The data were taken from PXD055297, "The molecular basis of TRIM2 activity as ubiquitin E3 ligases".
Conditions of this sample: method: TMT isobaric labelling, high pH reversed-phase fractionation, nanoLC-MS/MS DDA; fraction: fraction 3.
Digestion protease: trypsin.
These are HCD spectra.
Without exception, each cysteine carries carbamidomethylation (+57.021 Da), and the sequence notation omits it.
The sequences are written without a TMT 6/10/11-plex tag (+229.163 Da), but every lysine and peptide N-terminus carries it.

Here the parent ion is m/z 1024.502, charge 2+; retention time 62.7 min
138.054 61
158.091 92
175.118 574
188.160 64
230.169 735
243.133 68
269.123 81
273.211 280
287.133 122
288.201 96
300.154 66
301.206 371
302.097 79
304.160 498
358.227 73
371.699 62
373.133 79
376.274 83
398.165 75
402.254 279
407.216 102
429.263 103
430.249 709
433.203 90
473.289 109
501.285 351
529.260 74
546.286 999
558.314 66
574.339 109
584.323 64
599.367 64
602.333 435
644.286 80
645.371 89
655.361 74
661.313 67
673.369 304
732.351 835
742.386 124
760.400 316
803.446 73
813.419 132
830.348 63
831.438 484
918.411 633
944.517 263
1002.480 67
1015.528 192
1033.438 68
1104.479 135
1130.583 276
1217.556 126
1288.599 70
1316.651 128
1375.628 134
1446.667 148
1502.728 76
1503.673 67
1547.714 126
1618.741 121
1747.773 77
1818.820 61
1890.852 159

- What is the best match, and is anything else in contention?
  AEATASALADADADLEER
Confidence: very high, 99%

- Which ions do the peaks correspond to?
  546.286 = y4, 732.351 = y6, 230.169 = whole tag, 430.249 = b2, 918.411 = y8, 175.118 = y1, 304.160 = y2, 831.438 = b7, 602.333 = b4, 301.206 = b1, 501.285 = b3, 760.400 = b6, 673.369 = b5, 273.211 = a1, 402.254 = a2, 1130.583 = b10, 944.517 = b8, 1446.667 = y14, 1104.479 = y10, 1375.628 = y13, 813.419 = b7-18, 1316.651 = b12, 1217.556 = y11, 1547.714 = y15, 742.386 = b6-18, 287.133 = y2-17, 1618.741 = y16, 574.339 = a4, 473.289 = a3, 158.091 = y1-17, 433.203 = y3, 645.371 = a5, 644.286 = y5-17, 302.097 = internal DAD, 373.133 = internal ADAD, 655.361 = b5-18, 529.260 = y4-17, 803.446 = a7, 1288.599 = y12, 243.133 = internal LE, 1033.438 = y9, 661.313 = y5, 300.154 = internal LAD, 584.323 = b4-18, 830.348 = y7-17